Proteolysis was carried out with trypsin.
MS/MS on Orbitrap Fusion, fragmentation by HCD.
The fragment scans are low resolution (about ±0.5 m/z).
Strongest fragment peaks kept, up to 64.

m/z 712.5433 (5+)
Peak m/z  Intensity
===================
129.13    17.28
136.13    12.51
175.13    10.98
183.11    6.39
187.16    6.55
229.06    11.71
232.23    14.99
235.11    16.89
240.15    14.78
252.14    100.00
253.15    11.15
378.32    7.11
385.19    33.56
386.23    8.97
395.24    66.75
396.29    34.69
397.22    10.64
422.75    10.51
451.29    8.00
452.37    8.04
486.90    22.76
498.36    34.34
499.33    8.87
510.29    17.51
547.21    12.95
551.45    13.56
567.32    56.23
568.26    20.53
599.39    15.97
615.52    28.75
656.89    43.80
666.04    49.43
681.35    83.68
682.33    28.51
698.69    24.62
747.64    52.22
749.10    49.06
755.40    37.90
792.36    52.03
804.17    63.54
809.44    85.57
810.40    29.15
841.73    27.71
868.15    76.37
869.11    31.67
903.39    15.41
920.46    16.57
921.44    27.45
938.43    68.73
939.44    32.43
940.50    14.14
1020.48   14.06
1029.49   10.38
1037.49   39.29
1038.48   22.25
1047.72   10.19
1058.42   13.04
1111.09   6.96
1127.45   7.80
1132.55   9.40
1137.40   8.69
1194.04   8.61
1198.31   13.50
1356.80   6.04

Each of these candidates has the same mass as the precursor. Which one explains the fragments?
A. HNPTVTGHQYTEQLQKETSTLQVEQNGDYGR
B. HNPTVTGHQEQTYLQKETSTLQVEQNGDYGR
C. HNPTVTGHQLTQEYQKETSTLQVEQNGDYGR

Chosen: B (HNPTVTGHQEQTYLQKETSTLQVEQNGDYGR).

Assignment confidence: very strong
Peak identities: imm(Y) at 136.13, y1 at 175.13, y2 at 232.23, b2-NH3 at 235.11, b2 at 252.14, y3-NH3 at 378.32, y3 at 395.24, b8^2 at 422.75, b9^2 at 486.90, y4 at 510.29, b10^2 at 551.45, y5 at 567.32, y5 M+1 at 568.26, b11^2 at 615.52, b12^2 at 666.04, y6 at 681.35, y6 M+1 at 682.33, b18^3 at 698.69, b13^2 at 747.64, y7-NH3 at 792.36, b14^2 at 804.17, y7 at 809.44, y7 M+1 at 810.40, b22^3 at 841.73, b15^2 at 868.15, y8-H2O at 920.46, y8-NH3 at 921.44, y8 at 938.43, y8 M+1 at 939.44, y9-NH3 at 1020.48, y9 at 1037.49, y9 M+1 at 1038.48